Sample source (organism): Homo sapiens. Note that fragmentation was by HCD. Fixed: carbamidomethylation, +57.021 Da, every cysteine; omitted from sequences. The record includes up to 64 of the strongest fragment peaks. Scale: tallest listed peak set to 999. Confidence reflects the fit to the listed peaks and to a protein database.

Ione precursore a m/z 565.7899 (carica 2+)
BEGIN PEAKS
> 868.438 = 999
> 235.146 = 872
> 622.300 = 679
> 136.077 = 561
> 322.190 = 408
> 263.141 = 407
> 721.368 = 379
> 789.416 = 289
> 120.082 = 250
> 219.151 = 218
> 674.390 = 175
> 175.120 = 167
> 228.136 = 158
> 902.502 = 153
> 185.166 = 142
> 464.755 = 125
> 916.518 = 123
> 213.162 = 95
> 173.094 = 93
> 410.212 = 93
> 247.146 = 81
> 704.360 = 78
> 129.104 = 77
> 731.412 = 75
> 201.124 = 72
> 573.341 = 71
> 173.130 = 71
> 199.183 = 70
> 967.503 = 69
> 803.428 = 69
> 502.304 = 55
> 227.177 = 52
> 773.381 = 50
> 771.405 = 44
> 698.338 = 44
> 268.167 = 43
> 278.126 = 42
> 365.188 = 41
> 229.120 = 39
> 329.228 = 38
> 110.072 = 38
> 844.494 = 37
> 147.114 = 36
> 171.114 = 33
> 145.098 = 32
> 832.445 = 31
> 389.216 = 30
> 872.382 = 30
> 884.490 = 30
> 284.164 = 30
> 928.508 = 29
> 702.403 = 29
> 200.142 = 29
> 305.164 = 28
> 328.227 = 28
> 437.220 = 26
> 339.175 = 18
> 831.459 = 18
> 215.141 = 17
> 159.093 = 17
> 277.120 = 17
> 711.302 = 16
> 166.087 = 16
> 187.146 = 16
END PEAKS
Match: YVFVGQDFR
P(correct): 99%
Competing matches: n/a
Formula: C54H75N13O14; Theoretical neutral mass: 1129.5556 Da; Precursor mass error: +8.5 ppm; Protein: N-formyl peptide receptor 2 (FPR2, P25090); Residues: 302-310; Protein's organism: Homo sapiens
Interpreted peaks:
  175.12 y1
  322.19 y2
  437.22 y3
  622.30 y5
  721.37 y6
  868.44 y7
  967.50 y8
  263.14 b2
  410.21 b3
  305.16 y2-NH3
  235.15 a2
  219.15 VF-CO internal
  247.15 VF internal
  120.08 immonium F
  136.08 immonium Y